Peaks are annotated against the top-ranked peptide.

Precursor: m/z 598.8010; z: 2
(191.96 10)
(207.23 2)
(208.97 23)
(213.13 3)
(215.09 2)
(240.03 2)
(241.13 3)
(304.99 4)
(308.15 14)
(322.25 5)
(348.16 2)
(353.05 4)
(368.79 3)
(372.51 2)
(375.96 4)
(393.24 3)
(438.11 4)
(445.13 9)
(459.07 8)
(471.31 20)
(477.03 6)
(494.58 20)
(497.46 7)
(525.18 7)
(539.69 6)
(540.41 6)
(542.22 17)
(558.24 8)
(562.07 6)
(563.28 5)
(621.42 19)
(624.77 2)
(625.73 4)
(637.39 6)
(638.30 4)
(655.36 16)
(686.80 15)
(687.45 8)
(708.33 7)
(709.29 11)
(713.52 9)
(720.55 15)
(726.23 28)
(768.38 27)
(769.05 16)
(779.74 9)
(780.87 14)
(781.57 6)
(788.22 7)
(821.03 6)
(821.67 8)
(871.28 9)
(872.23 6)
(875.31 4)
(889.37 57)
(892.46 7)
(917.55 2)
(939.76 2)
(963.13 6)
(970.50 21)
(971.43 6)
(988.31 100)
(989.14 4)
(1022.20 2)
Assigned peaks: 322.25 = y2 | 348.16 = a3 | 393.24 = y3 | 558.24 = b5-H2O | 621.42 = y5 | 687.45 = b6-H2O | 720.55 = y6 | 821.67 = y7 | 892.46 = y8
Ranked matches:
1) [+42.0106]-FDATVEVAFR | very low, 30%
2) none of these | medium, 70%

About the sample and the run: The sample is from Bacillus subtilis subsp. subtilis str. 168. Sample details: strain: 168; material: cells; medium: LB; extract: anti-FLAG affinity pull-down, in-gel tryptic digest. Proteolysis was carried out with trypsin. What were the spectra measured on? Q Exactive Plus. Fragment masses are of low resolution, good to about 0.5 m/z.